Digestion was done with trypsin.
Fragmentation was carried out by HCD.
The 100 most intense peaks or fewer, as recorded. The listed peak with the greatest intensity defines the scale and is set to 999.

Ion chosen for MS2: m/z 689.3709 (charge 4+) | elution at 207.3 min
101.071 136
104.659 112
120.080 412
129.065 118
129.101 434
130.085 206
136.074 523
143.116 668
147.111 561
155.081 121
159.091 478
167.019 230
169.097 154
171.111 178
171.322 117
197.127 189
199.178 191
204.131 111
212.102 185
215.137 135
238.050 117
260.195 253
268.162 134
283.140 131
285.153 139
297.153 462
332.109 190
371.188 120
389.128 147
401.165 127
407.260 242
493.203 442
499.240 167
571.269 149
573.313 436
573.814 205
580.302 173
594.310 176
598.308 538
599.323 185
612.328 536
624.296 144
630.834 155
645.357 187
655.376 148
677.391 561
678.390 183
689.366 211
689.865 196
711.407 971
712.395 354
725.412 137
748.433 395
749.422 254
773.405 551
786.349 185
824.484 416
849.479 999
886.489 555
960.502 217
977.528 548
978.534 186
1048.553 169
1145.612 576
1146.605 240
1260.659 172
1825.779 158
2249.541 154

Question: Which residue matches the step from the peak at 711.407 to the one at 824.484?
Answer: Taking the difference yields 113.077, in agreement with leucine or isoleucine (L/I), residue mass 113.084.

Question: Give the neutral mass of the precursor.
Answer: It comes to 2753.454 Da, via (m/z − 1.00728) × 4.

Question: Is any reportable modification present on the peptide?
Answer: Yes. To report: deamidation on N17.

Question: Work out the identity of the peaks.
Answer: y8 = 849.479, b8 = 711.407, GI-CO internal = 143.116, y11 = 1145.612, y1 = 147.111, y6 = 677.391, y9 = 977.528, b7 = 598.308, PAQ internal = 297.153, y11²⁺ = 573.313, y1-H2O = 129.101, b9 = 824.484, imm F = 120.080, y7 = 748.433, y2 = 260.195, y3 = 407.260, y9-NH3 = 960.502, p⁴⁺ = 689.366, y1-NH3 = 130.085, y11²⁺ M+1 = 573.814, b2 = 197.127, y9 M+1 = 978.534, y6 M+1 = 678.390, GI internal = 171.111, b7-H2O = 580.302, y12 = 1260.659, y10 = 1048.553, y12²⁺ = 630.834, PA internal = 169.097, imm Q = 101.071, IT internal = 215.137, b3 = 268.162, AG internal = 129.065, y3²⁺ = 204.131

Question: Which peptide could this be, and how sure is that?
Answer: VPAATSAIITNDGIGIN(deam)PAQTAGNVFLK (high); alternatively VPAATSAIITN(deam)DGIGINPAQTAGNVFLK (very low)
The fragments leave the site open.

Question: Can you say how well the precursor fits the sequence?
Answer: From the calculated m/z, 689.3723, an error of -2.0 ppm follows.